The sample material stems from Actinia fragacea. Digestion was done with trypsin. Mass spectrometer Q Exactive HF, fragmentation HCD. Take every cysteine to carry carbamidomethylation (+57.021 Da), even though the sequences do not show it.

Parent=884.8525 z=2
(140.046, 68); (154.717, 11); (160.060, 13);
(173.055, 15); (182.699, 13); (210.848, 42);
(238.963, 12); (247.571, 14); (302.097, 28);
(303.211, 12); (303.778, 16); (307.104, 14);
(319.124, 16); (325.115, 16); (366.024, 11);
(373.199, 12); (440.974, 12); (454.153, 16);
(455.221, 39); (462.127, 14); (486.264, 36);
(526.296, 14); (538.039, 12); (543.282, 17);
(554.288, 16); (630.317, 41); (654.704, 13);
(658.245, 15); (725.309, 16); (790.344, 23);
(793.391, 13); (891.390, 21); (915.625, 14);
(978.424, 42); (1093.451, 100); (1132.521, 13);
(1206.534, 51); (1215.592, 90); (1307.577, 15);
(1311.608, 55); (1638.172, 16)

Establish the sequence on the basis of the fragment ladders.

The precursor m/z of 884.8525 at charge 2+ translates to a neutral mass of 1767.690 Da.

y fragments, read from the C-terminus, starting with one water and one proton (19.018):
y? 486.264: +467.246 = an open gap
y? 543.282: +57.018 = G
y? 630.317: +87.035 = S
y? 790.344: +160.027 = C(+57.02)
y? 891.390: +101.046 = T
y? 978.424: +87.034 = S
y? 1093.451: +115.027 = D
y? 1206.534: +113.083 = L/I
y? 1307.577: +101.043 = T
Step from the final y ion to the whole peptide (MH+): 461.12 = an open gap

The b ladder begins at 1.007 (a proton) and is read from the N-terminus:
b2 173.055: +172.048 = a gap (could be D + G, in either order)
b3 302.097: +129.042 = E
b4 462.127: +160.030 = C(+57.02)

These singly charged ions give only part of the sequence: (172.048 Da)ECTLDSTCSG(467.246 Da). I and L are not distinguished.

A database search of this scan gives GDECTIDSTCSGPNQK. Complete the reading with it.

172.048 Da is GD, whose residues add up to 172.048.
467.246 Da is PNQK, whose residues add up to 467.249.
Calculated mass 1767.704 Da; observed 1767.690 Da.

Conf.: firm
Fragment annotation: 173.055 = b2+ | 302.097 = b3+ | 462.127 = b4+ | 486.264 = y4+ | 543.282 = y5+ | 630.317 = y6+ | 658.245 = b6-H2O+ | 725.309 = y13-H2O++ | 790.344 = y7+ | 891.390 = y8+ | 978.424 = y9+ | 1093.451 = y10+ | 1206.534 = y11+ | 1307.577 = y12+